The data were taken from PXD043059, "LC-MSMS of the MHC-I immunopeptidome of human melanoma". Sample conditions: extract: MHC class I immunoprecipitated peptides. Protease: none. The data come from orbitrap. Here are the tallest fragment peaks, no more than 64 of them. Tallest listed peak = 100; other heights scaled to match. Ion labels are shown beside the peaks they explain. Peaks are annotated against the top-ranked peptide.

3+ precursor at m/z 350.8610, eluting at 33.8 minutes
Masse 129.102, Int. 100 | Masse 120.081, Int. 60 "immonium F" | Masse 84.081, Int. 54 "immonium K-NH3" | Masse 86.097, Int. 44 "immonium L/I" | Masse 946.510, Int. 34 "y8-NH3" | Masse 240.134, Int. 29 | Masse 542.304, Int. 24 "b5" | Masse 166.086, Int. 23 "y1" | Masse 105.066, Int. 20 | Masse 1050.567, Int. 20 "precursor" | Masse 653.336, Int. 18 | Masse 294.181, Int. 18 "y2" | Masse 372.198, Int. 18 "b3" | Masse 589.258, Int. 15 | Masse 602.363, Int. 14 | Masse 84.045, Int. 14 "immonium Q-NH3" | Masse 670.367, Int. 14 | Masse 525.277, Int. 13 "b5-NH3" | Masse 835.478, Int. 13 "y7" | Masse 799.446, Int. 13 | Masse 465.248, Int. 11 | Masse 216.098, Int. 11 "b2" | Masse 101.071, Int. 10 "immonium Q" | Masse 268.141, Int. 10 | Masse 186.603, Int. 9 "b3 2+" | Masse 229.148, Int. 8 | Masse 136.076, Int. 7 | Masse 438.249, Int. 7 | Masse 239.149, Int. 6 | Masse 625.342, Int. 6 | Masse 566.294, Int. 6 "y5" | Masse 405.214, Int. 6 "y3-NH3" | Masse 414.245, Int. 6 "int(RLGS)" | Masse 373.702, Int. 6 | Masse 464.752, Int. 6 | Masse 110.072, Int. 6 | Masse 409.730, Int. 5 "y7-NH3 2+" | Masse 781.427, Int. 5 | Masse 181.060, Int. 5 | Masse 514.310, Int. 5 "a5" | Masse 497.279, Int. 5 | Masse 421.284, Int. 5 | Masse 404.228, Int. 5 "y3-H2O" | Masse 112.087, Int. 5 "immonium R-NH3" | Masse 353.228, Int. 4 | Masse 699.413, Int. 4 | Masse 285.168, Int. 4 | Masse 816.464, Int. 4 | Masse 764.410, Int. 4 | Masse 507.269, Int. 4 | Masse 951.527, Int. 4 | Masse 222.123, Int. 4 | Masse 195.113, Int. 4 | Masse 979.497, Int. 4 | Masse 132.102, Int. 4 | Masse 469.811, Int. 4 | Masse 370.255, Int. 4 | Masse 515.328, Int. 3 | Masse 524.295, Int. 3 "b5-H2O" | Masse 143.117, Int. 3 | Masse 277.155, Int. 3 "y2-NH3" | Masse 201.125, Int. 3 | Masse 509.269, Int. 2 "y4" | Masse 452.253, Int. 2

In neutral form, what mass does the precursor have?
Subtract 1.00728 from the m/z and multiply the result by 3: 1049.561 Da.

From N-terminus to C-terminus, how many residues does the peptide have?
Residues: 9.

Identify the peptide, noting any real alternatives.
SQRLGSQKF
Certainty: secure, 99%

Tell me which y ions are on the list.
y1, y2, y4, y5 and y7.

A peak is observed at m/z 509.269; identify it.
Identity of m/z 509.269: y4 - the last 4 residues (SQKF), charge 1+.

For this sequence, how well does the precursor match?
By calculation the m/z is 350.8612, which means an error of -0.6 ppm.